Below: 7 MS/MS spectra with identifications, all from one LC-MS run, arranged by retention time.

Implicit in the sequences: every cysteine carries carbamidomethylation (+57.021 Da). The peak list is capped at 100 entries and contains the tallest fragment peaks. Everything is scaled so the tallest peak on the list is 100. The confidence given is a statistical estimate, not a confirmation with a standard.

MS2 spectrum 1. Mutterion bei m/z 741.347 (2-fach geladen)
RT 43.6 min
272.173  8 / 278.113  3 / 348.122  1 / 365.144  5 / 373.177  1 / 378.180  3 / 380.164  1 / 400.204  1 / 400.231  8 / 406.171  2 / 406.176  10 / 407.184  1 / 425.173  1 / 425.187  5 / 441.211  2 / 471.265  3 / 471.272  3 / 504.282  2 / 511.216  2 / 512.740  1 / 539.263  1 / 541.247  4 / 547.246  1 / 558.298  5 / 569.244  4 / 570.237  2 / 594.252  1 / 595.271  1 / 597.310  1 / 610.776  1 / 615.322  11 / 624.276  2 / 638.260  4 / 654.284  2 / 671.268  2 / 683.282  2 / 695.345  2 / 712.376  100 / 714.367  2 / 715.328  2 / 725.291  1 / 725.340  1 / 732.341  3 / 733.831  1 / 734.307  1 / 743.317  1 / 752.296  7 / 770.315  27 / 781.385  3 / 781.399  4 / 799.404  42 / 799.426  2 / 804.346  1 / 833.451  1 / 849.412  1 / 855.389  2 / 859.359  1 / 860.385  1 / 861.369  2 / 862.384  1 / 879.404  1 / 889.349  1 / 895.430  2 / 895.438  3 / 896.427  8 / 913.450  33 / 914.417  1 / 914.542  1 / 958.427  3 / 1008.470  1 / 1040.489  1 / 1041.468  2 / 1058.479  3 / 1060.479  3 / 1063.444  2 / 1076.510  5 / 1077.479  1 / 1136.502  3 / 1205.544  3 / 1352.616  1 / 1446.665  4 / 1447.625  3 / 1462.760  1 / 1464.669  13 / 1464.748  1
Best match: [-17.0265]-QFFYNSPGSAQPR, probability 99%
Protein match: T9SS C-terminal target domain-containing protein (D1632_13320, A0A3M7L755)
Marked peaks:
272.173,y2+
278.113,internal-YN
365.144,internal-YNS
378.180,a3+
400.204,y8++
400.231,y3+
406.176,b3+
441.211,internal-PGSAQ
471.265,y4+
541.247,a4+
558.298,y5+
569.244,b4+
597.310,y6-H2O+
615.322,y6+
683.282,b5+
695.345,y7-NH3+
712.376,y7+
732.341,precursor-H2O++
752.296,b6-H2O+
770.315,b6+
781.399,y8-H2O+
799.404,y8+
895.438,y9-H2O+
896.427,y9-NH3+
913.450,y9+
1076.510,y10+

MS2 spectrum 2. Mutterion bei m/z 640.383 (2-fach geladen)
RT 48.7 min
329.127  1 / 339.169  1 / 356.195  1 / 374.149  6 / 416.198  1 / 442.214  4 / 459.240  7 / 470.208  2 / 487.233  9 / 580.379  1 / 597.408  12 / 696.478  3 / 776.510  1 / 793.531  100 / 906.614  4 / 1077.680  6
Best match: AMGNIPVPIIVR, probability 90%
Protein match: Succinate--CoA ligase [ADP-forming] subunit beta (sucC, A0A3M7L5H1)
Marked peaks:
374.149,b4+
416.198,internal-MGNI
459.240,a5+
470.208,b5-NH3+
487.233,b5+
580.379,y5-NH3+
597.408,y5+
696.478,y6+
776.510,y7-NH3+
793.531,y7+
906.614,y8+
1077.680,y10+

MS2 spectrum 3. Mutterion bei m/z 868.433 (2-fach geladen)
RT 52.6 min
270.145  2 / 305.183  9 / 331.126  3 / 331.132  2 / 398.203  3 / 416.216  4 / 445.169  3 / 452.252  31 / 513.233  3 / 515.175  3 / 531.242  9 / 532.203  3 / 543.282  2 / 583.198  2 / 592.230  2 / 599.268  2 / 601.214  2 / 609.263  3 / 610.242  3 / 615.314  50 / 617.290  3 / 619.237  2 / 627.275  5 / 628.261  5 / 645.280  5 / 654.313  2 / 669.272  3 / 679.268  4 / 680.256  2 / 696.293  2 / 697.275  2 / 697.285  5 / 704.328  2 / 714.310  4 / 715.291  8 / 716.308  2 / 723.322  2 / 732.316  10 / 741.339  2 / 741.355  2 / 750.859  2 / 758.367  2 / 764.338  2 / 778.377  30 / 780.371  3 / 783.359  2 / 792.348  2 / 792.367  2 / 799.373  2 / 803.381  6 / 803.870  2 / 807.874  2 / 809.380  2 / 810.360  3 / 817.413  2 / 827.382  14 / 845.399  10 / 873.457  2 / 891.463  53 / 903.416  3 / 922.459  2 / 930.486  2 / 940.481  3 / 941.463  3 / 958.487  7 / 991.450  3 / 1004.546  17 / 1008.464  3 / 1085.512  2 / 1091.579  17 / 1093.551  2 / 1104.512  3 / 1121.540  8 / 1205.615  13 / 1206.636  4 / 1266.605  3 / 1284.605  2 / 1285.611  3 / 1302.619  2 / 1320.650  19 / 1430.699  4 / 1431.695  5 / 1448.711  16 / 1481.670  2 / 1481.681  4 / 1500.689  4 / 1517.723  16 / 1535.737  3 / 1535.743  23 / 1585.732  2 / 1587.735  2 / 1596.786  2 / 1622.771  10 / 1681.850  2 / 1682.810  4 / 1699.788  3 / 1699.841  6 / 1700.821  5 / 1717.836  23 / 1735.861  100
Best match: LSSQDNSILYYFTGK, probability 99%
Protein match: Uncharacterized protein (D1632_15940, A0A3M7LA08)
Marked peaks:
270.145,b3-H2O+
305.183,y3+
331.126,internal-SQD
398.203,b4-H2O+
416.216,b4+
445.169,internal-SQDN
452.252,y4+
513.233,b5-H2O+
531.242,b5+
615.314,y5+
617.290,a6+
627.275,b6-H2O+
628.261,b6-NH3+
645.280,b6+
714.310,b7-H2O+
715.291,b7-NH3+
732.316,b7+
778.377,y6+
803.381,y14-NH3++
827.382,b8-H2O+
845.399,b8+
873.457,y7-H2O+
891.463,y7+
930.486,a9+
940.481,b9-H2O+
941.463,b9-NH3+
958.487,b9+
1004.546,y8+
1091.579,y9+
1093.551,a10+
1104.512,b10-NH3+
1121.540,b10+
1205.615,y10+
1266.605,b11-H2O+
1284.605,b11+
1285.611,b11+ 13C
1320.650,y11+
1430.699,y12-H2O+
1431.695,b12+
1448.711,y12+
1517.723,y13-H2O+
1535.737,y13+
1622.771,y14+
1735.861,precursor+

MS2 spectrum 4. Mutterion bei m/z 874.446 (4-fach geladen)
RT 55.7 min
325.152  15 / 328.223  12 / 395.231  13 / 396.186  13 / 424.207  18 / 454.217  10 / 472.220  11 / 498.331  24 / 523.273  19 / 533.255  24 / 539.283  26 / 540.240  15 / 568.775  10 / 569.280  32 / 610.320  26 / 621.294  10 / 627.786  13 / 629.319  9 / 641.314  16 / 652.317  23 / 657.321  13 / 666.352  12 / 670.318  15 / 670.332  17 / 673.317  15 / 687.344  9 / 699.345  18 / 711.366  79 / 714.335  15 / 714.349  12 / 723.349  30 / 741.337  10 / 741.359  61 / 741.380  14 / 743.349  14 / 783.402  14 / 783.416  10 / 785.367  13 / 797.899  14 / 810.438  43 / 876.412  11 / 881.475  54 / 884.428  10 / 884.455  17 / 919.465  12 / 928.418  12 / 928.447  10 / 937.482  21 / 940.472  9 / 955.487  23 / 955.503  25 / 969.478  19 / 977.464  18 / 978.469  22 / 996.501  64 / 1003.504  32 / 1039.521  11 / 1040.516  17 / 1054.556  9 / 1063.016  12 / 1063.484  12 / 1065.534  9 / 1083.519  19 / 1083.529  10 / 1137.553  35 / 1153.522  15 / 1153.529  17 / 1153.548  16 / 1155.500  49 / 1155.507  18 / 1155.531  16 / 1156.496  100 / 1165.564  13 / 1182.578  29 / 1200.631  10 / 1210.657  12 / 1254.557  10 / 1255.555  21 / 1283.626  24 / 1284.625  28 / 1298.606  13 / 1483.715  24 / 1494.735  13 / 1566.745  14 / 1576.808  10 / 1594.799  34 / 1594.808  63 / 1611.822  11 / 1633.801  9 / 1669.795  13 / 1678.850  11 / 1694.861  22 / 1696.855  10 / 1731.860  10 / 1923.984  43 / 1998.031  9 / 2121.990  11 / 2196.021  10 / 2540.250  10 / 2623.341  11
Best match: TIPCPTITAPSASASGVSTTPTITWDAVTAATGYK, probability 90%
Protein match: Fibronectin type III domain-containing protein (D1632_13490, A0A3M7L8R7)
Marked peaks:
454.217,b4-H2O+
472.220,b4+
539.283,y5+
569.280,b5+
610.320,y6+
652.317,b6-H2O+
670.318,b6+
711.366,y7+
714.349,internal-PTITWD
783.402,b7+
797.899,y15++
810.438,y8+
881.475,y9+
884.455,b8+
937.482,b9-H2O+
955.487,b9+
996.501,y10+
1165.564,y11-NH3+
1182.578,y11+
1283.626,y12+
1284.625,y12+ 13C
1494.735,b16-H2O+
1576.808,y15-H2O+
1594.808,y15+
1611.822,b17+
1678.850,y16-NH3+
2540.250,y26+

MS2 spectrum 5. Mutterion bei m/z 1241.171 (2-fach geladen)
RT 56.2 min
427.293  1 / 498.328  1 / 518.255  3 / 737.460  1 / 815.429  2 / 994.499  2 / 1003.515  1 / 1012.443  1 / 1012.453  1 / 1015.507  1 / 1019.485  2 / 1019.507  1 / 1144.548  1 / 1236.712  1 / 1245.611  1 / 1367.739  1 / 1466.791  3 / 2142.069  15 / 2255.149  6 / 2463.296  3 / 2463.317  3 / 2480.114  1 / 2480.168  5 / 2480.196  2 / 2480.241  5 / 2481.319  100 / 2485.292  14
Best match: LILPGSGVSIADLTGGTNPTVVDER, probability 90%
Marked peaks:
518.255,y4+
737.460,b8+
815.429,y7+
994.499,y20++
1144.548,y11+
1236.712,b13+
1245.611,y12+
2142.069,y22+
2255.149,y23+
2481.319,precursor+

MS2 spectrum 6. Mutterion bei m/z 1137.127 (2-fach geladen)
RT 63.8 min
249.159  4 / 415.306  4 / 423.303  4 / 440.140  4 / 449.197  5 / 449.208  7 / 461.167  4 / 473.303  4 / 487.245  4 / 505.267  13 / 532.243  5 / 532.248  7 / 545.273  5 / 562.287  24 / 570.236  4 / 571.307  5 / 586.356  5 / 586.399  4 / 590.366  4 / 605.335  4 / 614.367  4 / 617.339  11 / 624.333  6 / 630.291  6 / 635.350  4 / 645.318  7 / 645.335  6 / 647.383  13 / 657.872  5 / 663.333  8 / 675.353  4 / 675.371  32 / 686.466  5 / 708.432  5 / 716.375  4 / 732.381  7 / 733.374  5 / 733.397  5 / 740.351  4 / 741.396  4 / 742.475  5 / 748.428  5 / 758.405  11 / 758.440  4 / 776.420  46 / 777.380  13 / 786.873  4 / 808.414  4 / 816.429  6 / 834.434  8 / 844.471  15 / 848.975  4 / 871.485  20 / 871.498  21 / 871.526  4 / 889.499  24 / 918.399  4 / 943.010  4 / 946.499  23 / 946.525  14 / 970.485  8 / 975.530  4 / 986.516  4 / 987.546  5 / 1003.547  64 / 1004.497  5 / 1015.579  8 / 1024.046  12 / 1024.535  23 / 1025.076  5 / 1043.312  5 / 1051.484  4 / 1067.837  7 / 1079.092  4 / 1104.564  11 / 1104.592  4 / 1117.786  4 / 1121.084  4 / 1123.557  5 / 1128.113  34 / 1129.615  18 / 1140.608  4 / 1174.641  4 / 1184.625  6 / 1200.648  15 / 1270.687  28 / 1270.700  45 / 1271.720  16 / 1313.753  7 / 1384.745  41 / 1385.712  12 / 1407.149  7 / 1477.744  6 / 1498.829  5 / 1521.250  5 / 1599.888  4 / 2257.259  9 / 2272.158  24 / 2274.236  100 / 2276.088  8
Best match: IIYGDLTINPNITLNIEAGTK, probability 90%
Marked peaks:
505.267,y5+
562.287,b5+
675.371,b6+
748.428,a7+
758.405,b7-H2O+
776.420,b7+
871.498,b8-H2O+
889.499,b8+
946.525,y9+
986.516,b9-NH3+
1003.547,b9+
1024.046,y19++
1128.113,precursor-H2O++
1270.700,y12+
1384.745,y13+

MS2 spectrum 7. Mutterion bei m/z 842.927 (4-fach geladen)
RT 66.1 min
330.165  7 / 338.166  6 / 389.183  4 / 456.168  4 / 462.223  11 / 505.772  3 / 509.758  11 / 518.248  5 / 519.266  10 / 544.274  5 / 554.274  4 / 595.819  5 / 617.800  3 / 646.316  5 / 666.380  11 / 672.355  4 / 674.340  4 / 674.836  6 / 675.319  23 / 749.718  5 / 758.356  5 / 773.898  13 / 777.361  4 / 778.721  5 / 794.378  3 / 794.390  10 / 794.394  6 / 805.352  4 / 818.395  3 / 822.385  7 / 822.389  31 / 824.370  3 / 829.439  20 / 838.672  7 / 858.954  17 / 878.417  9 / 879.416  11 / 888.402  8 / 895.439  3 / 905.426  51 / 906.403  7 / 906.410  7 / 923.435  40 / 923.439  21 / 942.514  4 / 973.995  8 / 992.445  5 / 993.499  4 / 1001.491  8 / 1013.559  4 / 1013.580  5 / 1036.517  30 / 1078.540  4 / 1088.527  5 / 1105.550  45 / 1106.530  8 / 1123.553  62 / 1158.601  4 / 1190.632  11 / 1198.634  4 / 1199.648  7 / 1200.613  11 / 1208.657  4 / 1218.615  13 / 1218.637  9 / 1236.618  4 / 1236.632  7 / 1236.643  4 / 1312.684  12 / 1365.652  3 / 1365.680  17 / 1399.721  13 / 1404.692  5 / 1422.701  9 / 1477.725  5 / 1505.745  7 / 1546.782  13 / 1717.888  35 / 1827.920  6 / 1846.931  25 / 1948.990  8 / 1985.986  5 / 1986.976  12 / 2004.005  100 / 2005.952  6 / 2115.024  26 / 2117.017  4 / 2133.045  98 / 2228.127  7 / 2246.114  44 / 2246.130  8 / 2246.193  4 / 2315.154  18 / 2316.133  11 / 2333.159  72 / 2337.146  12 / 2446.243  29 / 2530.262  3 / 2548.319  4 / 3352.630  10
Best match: FREAGNFTISLEGTEGLFSNGQAIYLYDKK, probability 99%
Protein match: T9SS C-terminal target domain-containing protein (D1632_04965, A0A3M7LFJ5)
Marked peaks:
330.165,internal-SLE
338.166,b6++
462.223,b8++
509.758,b9-H2O++
666.380,y5+
674.340,b12-H2O++
674.836,b12-NH3++
675.319,b6+
773.898,y13++
794.394,a7+
805.352,b7-NH3+
818.395,b15-NH3++
822.389,b7+
829.439,y6+
838.672,precursor-NH3++++
858.954,y15++
895.439,a8+
905.426,b8-H2O+
906.410,b8-NH3+
923.439,b8+
973.995,y17++
993.499,y18-H2O++
1013.559,y8+
1036.517,b9+
1105.550,b10-H2O+
1106.530,b10-NH3+
1123.553,b10+
1198.634,y10+
1218.637,b11-H2O+
1236.632,b11+
1312.684,y11+
1365.680,b12+
1399.721,y12+
1404.692,y25++
1422.701,b13+
1505.745,b14-H2O+
1546.782,y13+
1827.920,y16-H2O+
1985.986,y18-H2O+
1986.976,y18-NH3+
2004.005,y18+
2115.024,y19-H2O+
2133.045,y19+
2228.127,y20-H2O+
2246.130,y20+
2315.154,y21-H2O+
2316.133,y21-NH3+
2333.159,y21+
2446.243,y22+
2530.262,y23-NH3+

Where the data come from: The sample analysed here came from Chryseobacterium nematophagum. Sample conditions: material: culture supernatant (secreted proteins); genotype: wild type; time: overnight culture; extract: TCA precipitation. Digestion protease: trypsin. Data acquired on timsTOF HT.